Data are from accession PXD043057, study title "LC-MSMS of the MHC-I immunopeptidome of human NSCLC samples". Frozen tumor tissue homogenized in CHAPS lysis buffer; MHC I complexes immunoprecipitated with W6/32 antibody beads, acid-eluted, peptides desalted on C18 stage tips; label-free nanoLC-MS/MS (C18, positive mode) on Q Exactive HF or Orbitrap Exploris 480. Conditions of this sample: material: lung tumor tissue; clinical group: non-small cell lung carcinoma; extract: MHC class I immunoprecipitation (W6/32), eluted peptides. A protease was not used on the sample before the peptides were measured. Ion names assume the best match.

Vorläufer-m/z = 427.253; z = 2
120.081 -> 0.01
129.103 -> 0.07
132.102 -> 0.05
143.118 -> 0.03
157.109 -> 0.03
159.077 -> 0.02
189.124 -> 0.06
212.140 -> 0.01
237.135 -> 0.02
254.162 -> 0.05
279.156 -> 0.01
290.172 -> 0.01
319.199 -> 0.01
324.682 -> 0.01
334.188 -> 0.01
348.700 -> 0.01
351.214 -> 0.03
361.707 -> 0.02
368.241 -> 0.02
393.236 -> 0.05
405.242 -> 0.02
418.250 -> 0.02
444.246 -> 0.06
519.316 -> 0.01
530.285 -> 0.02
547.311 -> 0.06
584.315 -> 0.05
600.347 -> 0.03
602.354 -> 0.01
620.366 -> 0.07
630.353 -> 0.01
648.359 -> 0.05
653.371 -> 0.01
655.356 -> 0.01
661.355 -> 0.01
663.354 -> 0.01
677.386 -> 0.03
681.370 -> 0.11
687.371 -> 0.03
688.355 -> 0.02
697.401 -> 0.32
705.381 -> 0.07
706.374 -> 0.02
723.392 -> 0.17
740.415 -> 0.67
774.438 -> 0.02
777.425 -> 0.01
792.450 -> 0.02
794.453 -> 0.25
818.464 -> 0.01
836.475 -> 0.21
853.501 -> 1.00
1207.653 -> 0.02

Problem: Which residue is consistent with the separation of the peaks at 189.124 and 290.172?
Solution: Observed 101.048, residue mass 101.048, matched to threonine (T).

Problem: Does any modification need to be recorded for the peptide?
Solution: Negative.

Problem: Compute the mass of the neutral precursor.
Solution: 852.491 Da = 2 × (m/z − 1.00728).

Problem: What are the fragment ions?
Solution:
- y1, 132.102
- y2, 189.124
- y3, 290.172
- y5, 444.246
- y6, 600.347
- y7, 697.401
- b2, 254.162
- b7^2+, 361.707
- b2-NH3, 237.135
- b3-NH3, 393.236
- b5-NH3, 547.311
- b6-NH3, 648.359
- b6-NH3^2+, 324.682
- b7-NH3, 705.381
- parent-H2O^2+, 418.250
- parent, 853.501
- internal-PRP, 351.214

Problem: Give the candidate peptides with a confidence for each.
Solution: RPRPGTGL
Probability: 99%

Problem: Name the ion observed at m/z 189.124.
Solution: The m/z 189.124 peak is y2, meaning the last 2 residues (GL), charge 1+.

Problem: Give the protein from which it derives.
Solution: Transmembrane emp24 domain-containing protein 9 (TMED9, Q9BVK6), residues 11 to 18.

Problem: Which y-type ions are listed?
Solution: y1, y2, y3, y5, y6 and y7.

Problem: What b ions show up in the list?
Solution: b2 and b7.